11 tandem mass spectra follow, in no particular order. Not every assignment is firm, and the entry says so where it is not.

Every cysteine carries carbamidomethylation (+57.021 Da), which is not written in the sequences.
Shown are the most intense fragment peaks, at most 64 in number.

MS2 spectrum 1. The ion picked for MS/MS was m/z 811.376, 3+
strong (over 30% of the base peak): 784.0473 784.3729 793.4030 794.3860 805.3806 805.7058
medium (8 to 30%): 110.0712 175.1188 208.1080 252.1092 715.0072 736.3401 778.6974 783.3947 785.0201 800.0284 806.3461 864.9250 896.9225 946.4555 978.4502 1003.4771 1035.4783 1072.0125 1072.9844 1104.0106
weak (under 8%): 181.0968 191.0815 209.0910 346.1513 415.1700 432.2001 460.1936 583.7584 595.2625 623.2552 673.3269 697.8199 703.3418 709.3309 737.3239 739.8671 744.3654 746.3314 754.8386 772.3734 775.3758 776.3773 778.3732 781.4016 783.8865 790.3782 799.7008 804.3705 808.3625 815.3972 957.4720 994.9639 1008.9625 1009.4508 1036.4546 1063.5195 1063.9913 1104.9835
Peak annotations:
  110.0712 immonium H
  175.1188 y1
  208.1080 b2-H2O
  209.0910 b2-NH3
  346.1513 b3-NH3
  415.1700 int. HNY
  460.1936 b4-NH3
  583.7584 b9-NH3++
  623.2552 b5-NH3
  673.3269 y7-CH4SO
  697.8199 b11-NH3++
  703.3418 y13++
  736.3401 y19+++
  737.3239 y7
  744.3654 y8-CH4SO
  754.8386 b12-NH3++
  783.3947 y15-CH4SO++
  804.3705 b13-NH3++
  805.3806 precursor-H2O+++
  805.7058 precursor-NH3+++
  808.3625 y8
  815.3972 y15++
  864.9250 y16-CH4SO++
  896.9225 y16++
  946.4555 y17-CH4SO++
  957.4720 y10-CH4SO
  978.4502 y17++
  1003.4771 y10-H2O
  1035.4783 y18++
  1072.0125 y19-CH4SO++
  1104.0106 y19++
Possible peptides:
1. QPHNYYSHRVENVASSSGPM[Oxidation]R (confidence 90%)
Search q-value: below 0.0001

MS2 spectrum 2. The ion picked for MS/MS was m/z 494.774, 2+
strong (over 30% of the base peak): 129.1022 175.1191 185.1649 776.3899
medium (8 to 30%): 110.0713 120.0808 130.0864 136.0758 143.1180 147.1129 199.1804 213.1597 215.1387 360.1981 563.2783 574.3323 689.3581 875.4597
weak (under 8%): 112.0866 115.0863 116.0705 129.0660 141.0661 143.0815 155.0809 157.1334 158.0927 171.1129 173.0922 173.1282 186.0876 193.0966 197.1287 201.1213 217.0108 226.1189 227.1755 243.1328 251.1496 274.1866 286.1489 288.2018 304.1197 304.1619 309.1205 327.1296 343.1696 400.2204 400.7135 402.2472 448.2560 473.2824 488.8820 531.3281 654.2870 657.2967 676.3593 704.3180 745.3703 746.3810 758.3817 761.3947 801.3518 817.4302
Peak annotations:
  112.0866 immonium R-NH3
  143.1180 int. IG-CO
  158.0927 y1-NH3
  171.1129 int. IG
  175.1191 y1
  185.1649 a2
  186.0876 int. GQ
  197.1287 int. TI-H2O
  213.1597 b2
  215.1387 int. TI
  286.1489 y2-NH3
  343.1696 y3-NH3
  360.1981 y3
  400.2204 int. TIGQ
  473.2824 y4
  574.3323 y5
  689.3581 y6
  758.3817 y7-H2O
  776.3899 y7
  875.4597 y8
Possible peptides:
1. LVSDTIGQR (confidence 99%)
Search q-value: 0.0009

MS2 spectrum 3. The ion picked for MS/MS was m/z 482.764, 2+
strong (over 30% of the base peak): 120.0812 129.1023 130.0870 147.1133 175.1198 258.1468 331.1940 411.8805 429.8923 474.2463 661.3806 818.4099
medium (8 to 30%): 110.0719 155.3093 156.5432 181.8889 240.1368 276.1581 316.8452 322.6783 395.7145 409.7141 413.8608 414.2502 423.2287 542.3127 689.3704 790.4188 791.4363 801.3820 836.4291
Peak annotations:
  120.0812 immonium F
  129.1023 y1-H2O
  130.0870 y1-NH3
  147.1133 y1
  258.1468 y2-H2O
  276.1581 y2
  409.7141 b6++
  414.2502 b3
  423.2287 y3
  474.2463 precursor-NH3++
  542.3127 b4
  661.3806 a5
  689.3704 b5
  801.3820 b6-NH3
  818.4099 b6
  836.4291 y6
Possible peptides:
1. KREQFEK (confidence 99%)
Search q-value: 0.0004

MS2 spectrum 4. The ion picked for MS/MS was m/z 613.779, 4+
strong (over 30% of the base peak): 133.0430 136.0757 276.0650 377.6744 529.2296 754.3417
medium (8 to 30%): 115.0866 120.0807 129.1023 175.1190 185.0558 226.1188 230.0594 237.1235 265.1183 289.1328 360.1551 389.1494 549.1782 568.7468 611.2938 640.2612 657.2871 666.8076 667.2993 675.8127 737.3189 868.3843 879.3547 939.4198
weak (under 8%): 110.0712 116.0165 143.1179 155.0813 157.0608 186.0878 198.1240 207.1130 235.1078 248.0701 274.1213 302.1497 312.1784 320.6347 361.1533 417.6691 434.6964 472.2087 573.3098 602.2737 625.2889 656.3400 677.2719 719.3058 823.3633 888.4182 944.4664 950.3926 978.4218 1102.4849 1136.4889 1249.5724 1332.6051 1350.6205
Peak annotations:
  110.0712 immonium H
  120.0807 immonium F
  133.0430 a1
  136.0757 immonium Y
  155.0813 int. PG
  175.1190 y1
  186.0878 int. AN
  198.1240 int. PQ-CO
  207.1130 int. YA-CO
  226.1188 int. PQ
  235.1078 int. YA
  248.0701 a2
  265.1183 y4++
  274.1213 int. LC
  276.0650 b2
  289.1328 int. CK
  302.1497 int. PGF
  312.1784 y2
  320.6347 y5-NH3++
  361.1533 a3
  377.6744 y6++
  389.1494 b3
  434.6964 y7++
  472.2087 y3
  529.2296 y4
  549.1782 b4
  568.7468 b10++
  602.2737 y10++
  625.2889 b11++
  640.2612 y5-NH3
  657.2871 y5
  666.8076 b12-H2O++
  667.2993 b12-NH3++
  675.8127 b12++
  677.2719 b5
  737.3189 y6-NH3
  754.3417 y6
  868.3843 y7
  888.4182 y16++
  939.4198 y8
  978.4218 b8
  1102.4849 y9
  1136.4889 b10
  1249.5724 b11
  1332.6051 b12-H2O
  1350.6205 b12
Possible peptides:
1. CDLCKPGFTGLTYANPQGCHR (confidence 99%)
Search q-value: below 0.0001

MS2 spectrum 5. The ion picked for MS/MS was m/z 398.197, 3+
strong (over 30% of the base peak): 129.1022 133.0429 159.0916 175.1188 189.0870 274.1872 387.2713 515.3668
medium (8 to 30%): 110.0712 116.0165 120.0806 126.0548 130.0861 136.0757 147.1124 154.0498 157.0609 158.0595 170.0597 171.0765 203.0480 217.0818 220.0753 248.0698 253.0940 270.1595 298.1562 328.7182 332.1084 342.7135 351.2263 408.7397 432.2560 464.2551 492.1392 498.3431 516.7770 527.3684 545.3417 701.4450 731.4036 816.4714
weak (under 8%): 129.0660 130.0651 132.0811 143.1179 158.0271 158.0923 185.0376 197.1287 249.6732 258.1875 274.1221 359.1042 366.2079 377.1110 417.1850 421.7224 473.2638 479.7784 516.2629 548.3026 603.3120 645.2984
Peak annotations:
  133.0429 a1
  158.0923 y1-NH3
  159.0916 immonium W
  175.1188 y1
  189.0870 int. SE-CO
  217.0818 int. SE
  220.0753 a2
  248.0698 b2
  249.6732 y4-NH3++
  258.1875 y4++
  274.1872 y2
  332.1084 int. SED
  342.7135 y5-NH3++
  351.2263 y5++
  359.1042 b3-H2O
  377.1110 b3
  387.2713 y3
  408.7397 y6++
  464.2551 y7-H2O++
  473.2638 y7++
  492.1392 b4
  498.3431 y4-NH3
  515.3668 y4
  516.7770 y8++
  701.4450 y5
  816.4714 y6
Possible peptides:
1. CSEDWKLVR (confidence 99%)
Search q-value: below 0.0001

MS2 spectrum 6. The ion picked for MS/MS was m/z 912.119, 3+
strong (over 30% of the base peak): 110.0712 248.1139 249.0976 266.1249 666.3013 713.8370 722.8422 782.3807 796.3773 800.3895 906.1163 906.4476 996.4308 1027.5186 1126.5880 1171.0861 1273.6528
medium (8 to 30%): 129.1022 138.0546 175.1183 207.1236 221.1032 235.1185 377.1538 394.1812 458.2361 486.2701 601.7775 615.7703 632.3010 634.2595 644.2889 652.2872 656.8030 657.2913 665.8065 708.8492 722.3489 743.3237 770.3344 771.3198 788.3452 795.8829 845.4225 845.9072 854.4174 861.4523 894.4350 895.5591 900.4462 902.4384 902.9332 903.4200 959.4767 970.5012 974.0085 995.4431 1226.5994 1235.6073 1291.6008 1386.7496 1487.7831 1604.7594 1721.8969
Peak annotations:
  110.0712 immonium H
  129.1022 y1-H2O
  207.1236 int. HP-CO
  235.1185 int. HP
  248.1139 b2-H2O
  249.0976 b2-NH3
  266.1249 b2
  377.1538 b3-NH3
  394.1812 b3
  458.2361 y4
  615.7703 b11-NH3++
  632.3010 y6
  634.2595 b6-NH3
  665.8065 b12-H2O++
  666.3013 b12-NH3++
  722.3489 b13-H2O++
  722.8422 b13-NH3++
  770.3344 b7-H2O
  771.3198 b7-NH3
  782.3807 y8-H2O
  788.3452 b7
  795.8829 b14-H2O++
  796.3773 b14-NH3++
  800.3895 y8
  845.4225 b15-H2O++
  845.9072 b15-NH3++
  854.4174 b15++
  861.4523 y17++
  902.4384 b17-H2O++
  902.9332 b17-NH3++
  906.1163 precursor-H2O+++
  906.4476 precursor-NH3+++
  959.4767 b18-NH3++
  970.5012 y10
  974.0085 y19++
  995.4431 b9-H2O
  996.4308 b9-NH3
  1027.5186 y11
  1126.5880 y12
  1171.0861 y23++
  1226.5994 y24-NH3++
  1273.6528 y13
  1386.7496 y14
  1487.7831 y15
  1721.8969 y17
Possible peptides:
1. QHQGAEHPQPHTLFVGGLPASSHSSK (confidence 99%)
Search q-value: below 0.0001

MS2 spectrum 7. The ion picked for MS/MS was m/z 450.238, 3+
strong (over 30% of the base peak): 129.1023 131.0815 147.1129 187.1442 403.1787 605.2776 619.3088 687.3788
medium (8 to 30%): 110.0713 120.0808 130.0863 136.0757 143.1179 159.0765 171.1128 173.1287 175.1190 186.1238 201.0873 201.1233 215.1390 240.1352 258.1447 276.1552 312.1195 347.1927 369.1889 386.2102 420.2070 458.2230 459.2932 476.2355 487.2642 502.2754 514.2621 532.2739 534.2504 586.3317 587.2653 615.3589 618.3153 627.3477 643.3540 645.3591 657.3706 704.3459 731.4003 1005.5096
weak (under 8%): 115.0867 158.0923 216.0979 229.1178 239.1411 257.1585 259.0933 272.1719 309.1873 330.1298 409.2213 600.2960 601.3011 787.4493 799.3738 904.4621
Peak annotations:
  129.1023 y1-H2O
  130.0863 y1-NH3
  131.0815 a2
  147.1129 y1
  159.0765 b2
  216.0979 b3
  257.1585 int. AGK
  258.1447 y2-H2O
  276.1552 y2
  312.1195 int. EEA-H2O
  330.1298 int. EEA
  347.1927 y3
  409.2213 y7++
  458.2230 y4-H2O
  476.2355 y4
  514.2621 b6-H2O
  532.2739 b6
  587.2653 y5-H2O
  605.2776 y5
  627.3477 b7-H2O
  645.3591 b7
  704.3459 y6
  904.4621 y8
  1005.5096 y9
Possible peptides:
1. SAGKTSLVEEAEK (confidence 99%)
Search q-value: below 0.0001

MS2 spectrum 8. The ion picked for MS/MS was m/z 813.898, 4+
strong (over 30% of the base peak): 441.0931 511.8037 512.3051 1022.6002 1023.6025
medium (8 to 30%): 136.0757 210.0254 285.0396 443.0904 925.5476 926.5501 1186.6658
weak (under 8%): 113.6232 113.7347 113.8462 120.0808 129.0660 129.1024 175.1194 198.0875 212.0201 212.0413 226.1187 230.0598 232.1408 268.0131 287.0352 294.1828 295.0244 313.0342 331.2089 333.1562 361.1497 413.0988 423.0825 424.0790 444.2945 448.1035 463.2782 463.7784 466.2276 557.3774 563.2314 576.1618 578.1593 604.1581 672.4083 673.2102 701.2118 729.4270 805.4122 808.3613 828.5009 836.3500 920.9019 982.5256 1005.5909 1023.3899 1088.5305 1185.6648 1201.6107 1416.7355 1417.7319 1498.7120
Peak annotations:
  120.0808 immonium F
  136.0757 immonium Y
  175.1194 y1
  232.1408 y2
  563.2314 y5
  836.3500 y7
  920.9019 y15++
  982.5256 b10
Possible peptides:
1. VSVQLEASPAFLAVPEKEQETYCICGNGR (confidence 60%)
2. something unlisted (confidence 40%)

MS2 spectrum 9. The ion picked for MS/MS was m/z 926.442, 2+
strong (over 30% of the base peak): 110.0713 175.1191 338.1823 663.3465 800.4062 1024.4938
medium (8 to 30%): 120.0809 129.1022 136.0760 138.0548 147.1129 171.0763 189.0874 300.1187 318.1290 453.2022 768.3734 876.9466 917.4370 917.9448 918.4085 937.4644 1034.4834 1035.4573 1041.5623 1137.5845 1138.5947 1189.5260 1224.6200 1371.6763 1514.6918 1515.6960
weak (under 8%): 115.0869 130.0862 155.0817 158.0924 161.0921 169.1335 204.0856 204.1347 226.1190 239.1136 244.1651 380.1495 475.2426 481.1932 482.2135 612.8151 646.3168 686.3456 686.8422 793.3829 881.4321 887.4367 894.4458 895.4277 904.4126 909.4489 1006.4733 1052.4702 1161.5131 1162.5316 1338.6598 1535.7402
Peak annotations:
  110.0713 immonium H
  120.0809 immonium F
  136.0760 immonium Y
  158.0924 y1-NH3
  161.0921 a2
  171.0763 b2-H2O
  175.1191 y1
  189.0874 b2
  300.1187 b3-H2O
  318.1290 b3
  338.1823 y2
  475.2426 int. LSHH
  481.1932 b4
  612.8151 y10++
  646.3168 y5-NH3
  663.3465 y5
  686.3456 y11++
  686.8422 y11++ M+1
  800.4062 y6
  917.4370 precursor-H2O++
  917.9448 precursor-H2O++ M+1
  937.4644 y7
  1024.4938 y8
  1052.4702 b9
  1137.5845 y9
  1138.5947 y9 M+1
  1189.5260 b10
  1224.6200 y10
  1371.6763 y11
  1514.6918 b13
  1515.6960 b13 M+1
Possible peptides:
1. TSEYFSLSHHPLDYR (confidence 90%)
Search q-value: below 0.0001

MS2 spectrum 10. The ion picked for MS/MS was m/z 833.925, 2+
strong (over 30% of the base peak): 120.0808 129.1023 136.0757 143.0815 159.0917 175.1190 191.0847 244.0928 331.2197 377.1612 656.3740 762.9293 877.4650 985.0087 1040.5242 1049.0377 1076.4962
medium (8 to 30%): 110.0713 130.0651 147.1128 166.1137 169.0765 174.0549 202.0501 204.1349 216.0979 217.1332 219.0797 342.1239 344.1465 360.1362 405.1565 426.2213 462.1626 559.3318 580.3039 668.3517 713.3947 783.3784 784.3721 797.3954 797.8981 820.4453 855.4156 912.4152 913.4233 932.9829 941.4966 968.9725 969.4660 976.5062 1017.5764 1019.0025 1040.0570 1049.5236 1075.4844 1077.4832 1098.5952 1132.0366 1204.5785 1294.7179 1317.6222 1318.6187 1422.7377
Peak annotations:
  120.0808 immonium F
  129.1023 y1-H2O
  147.1128 y1
  204.1349 y2
  217.1332 a2
  580.3039 y6
  668.3517 y14++
  1017.5764 y10
  1422.7377 y15
Possible peptides:
1. FPSGSSSPNILASFAGK (confidence 90%)
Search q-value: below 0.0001

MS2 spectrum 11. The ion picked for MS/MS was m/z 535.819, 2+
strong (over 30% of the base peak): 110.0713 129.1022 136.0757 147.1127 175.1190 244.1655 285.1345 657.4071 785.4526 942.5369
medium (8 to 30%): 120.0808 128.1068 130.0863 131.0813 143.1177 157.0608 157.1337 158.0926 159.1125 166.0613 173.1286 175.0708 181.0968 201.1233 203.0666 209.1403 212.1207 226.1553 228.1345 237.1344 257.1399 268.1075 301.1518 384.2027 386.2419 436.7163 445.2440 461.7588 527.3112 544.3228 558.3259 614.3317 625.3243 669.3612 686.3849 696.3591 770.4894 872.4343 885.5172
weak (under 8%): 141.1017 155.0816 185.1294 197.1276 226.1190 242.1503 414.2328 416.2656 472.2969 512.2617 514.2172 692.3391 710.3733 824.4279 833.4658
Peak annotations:
  158.0926 y1-NH3
  175.1190 y1
  301.1518 b3
  386.2419 a4
  414.2328 b4
  416.2656 y3
  527.3112 b5
  544.3228 y4
  657.4071 y5
  770.4894 y6
  885.5172 y7
  942.5369 y8
Possible peptides:
1. KGDIIQLQR (confidence 99%)
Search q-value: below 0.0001

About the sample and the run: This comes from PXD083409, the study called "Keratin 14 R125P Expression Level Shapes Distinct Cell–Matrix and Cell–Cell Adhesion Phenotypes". Origin (species): Homo sapiens. Conditions of this sample: material: integrin adhesion complexes from keratinocytes; time: 72 h culture; extract: DTBP-crosslinked integrin adhesion complex isolation, in-gel trypsin digestion. Proteins were subjected to digestion with trypsin. MS instrument: Q Exactive HF.